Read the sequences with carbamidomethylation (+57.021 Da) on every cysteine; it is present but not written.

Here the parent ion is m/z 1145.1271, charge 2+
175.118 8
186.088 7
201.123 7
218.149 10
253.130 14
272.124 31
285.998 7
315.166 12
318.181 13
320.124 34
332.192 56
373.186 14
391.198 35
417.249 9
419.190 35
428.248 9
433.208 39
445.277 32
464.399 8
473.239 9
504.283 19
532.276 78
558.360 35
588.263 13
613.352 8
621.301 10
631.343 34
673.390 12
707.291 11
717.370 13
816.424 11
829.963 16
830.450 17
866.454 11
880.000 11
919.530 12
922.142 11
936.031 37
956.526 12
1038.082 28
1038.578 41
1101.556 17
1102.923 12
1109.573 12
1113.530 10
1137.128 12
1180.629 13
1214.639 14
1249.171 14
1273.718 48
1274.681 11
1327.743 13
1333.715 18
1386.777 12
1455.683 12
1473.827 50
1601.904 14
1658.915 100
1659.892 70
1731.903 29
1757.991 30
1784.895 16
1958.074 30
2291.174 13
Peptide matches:
1) VDGFLVGGASLKPEFVDIINAK (very strong)
Calculated mass: 2288.2416 Da
Bond coverage: 15 of 21
Species: Homo sapiens
Precursor neutral mass: 2288.240 Da
Assigned peaks: NA internal = 186.088, y2-NH3 = 201.123, y2 = 218.149, b3 = 272.124, y3-NH3 = 315.166, GFL internal = 318.181, DGF internal = 320.124, y3 = 332.192, a4 = 391.198, GFLV internal = 417.249, b4 = 419.190, y4-NH3 = 428.248, DGFL internal = 433.208, y4 = 445.277, PEFV internal = 473.239, a5 = 504.283, b5 = 532.276, y5 = 558.360, PEFVD internal = 588.263, b6 = 631.343, y6 = 673.390, b9 = 816.424, y16 2+ = 829.963, b17 2+ = 866.454, y8 = 919.530, y18 2+ = 936.031, y20 2+ = 1038.082, y20 2+ iso1 = 1038.578, y11 = 1273.718, y12 = 1386.777, y13 = 1473.827, y15 = 1601.904, y16 = 1658.915, b17 = 1731.903, y17 = 1757.991, b19 = 1958.074

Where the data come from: Sampled organism(s): Homo sapiens. Conditions of this sample: run type: fraction series; strain: MHCC97H; material: cells; health: hepatocellular carcinoma; method: Q Exactive, data-dependent LC-MS/MS; fraction: fraction 11. Fragment ions were generated by HCD.